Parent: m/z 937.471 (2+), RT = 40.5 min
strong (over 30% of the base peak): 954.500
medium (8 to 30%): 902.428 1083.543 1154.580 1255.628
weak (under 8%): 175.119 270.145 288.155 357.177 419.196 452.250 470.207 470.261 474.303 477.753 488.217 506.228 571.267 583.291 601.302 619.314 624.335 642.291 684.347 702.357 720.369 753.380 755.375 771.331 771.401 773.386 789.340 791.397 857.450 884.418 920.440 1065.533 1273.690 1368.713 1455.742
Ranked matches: {"SSIMSITAEPPGNDSIVR": 0.99}
Monoisotopic mass: 1872.9251 Da; Explained intensity: 82%
Matched peaks:
y1	175.119
y4	474.303
y8	857.450
y9	954.500
y9(2+)	477.753
y10	1083.543
y11	1154.580
y12	1255.628
y13	1368.713
y14	1455.742
b3	288.155
b4	419.196
b5	506.228
b6	619.314
b8	791.397
b9	920.440
y10-18	1065.533
b3-18	270.145
b5-18	488.217
b6-18	601.302
b8-18	773.386
b9-18	902.428

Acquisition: Peptide fragmentation: HCD. Origin: chemical peptide synthesis.